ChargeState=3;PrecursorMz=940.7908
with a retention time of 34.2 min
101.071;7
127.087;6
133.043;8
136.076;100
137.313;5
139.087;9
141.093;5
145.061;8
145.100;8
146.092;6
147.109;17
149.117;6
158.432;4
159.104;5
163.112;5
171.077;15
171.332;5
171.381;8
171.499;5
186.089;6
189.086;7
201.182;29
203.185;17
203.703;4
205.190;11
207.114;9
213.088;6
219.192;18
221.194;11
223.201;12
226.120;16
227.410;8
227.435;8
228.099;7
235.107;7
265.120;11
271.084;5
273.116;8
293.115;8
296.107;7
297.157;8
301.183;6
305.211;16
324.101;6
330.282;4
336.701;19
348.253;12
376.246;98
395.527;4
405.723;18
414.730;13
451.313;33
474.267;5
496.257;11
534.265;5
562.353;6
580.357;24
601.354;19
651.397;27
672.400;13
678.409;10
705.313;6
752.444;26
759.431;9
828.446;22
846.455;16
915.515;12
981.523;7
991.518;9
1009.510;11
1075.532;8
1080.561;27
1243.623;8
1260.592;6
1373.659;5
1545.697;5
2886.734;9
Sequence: (itraq8)-APQASSYAYETSGQC(cam)YTAEK(itraq8) (prob. 0.99)
Modifications: an iTRAQ 8-plex tag on the N-terminus, carbamidomethylation on C15 and an iTRAQ 8-plex tag on K20; Chemical formula: C108[13C]14H186N30[15N]2O42S; Monoisotopic mass: 2819.3533 Da; Bond coverage: 14 of 19; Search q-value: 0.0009; Protein's organism: Capra hircus
Labelled peaks:
101.071 imm(Q)
133.043 imm(C(cam))
136.076 imm(Y)
145.061 int. SG
171.077 int. TS-H2O
189.086 int. TS
207.114 int. YA-CO
226.120 int. PQ
235.107 int. YA
265.120 int. YT
273.116 int. SGQ
296.107 int. C(cam)Y-CO
305.211 intact tag
324.101 int. C(cam)Y
348.253 a(1)+
376.246 b(1)+
451.313 y(1)+
562.353 y(2)-H2O+
580.357 y(2)+
601.354 b(3)+
651.397 y(3)+
672.400 b(4)+
752.444 y(4)+
759.431 b(5)+
828.446 b(6)-H2O+
846.455 b(6)+
915.515 y(5)+
981.523 a(7)+
991.518 b(7)-H2O+
1009.510 b(7)+
1075.532 y(6)+
1080.561 b(8)+
1243.623 b(9)+

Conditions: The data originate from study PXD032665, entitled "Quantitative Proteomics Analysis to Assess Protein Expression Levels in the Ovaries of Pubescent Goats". Sample: Capra hircus. Conditions of this sample: strain: Anhui white goat; material: ovary; itraq mix: prepubertal and pubertal ovaries. Digest: trypsin. Instrument of acquisition: Q Exactive HF.